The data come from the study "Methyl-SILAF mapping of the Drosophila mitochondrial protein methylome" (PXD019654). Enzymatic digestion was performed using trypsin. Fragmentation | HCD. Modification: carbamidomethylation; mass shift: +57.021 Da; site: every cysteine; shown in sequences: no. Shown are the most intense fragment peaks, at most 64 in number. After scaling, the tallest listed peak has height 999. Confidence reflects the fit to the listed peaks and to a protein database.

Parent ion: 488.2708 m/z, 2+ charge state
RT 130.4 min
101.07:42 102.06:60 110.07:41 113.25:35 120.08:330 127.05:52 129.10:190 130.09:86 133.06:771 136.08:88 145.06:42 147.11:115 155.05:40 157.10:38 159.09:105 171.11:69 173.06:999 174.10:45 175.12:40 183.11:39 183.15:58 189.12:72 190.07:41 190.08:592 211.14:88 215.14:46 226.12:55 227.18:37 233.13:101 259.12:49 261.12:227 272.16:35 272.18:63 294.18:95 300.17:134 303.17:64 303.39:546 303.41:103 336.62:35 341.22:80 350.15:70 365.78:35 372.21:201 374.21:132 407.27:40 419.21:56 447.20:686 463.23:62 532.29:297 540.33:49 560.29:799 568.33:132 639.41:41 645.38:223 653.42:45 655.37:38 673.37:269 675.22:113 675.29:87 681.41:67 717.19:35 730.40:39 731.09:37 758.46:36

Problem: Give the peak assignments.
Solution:
y1: 133.06
y2: 190.08
y3: 303.17
b2: 211.14
b3: 374.21
b4: 560.29
b5: 673.37
y2-NH3: 173.06
b5-H2O: 655.37
a2: 183.15
a4: 532.29
a5: 645.38
internal-IG: 171.11
internal-LI: 227.18
internal-PY-CO: 233.13
internal-PY: 261.12
internal-WL-CO: 272.18
internal-WL: 300.17
internal-YW: 350.15
internal-PYW: 447.20
internal-YWL: 463.23
internal-PYWLIG: 730.40
immonium Y: 136.08
immonium W: 159.09

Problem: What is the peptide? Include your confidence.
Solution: IPYWLIGN
Confidence in the match: 98%

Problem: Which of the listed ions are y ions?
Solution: y1, y2 and y3.

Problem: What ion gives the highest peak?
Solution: Assignment for m/z 173.06: y2-NH3, i.e. the last 2 residues (GN), charge 1+ after loss of ammonia.

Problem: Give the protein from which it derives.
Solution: Cathepsin B, isoform A (CtsB, Q9VY87), residues 299 to 306.

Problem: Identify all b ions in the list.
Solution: b2, b3, b4 and b5.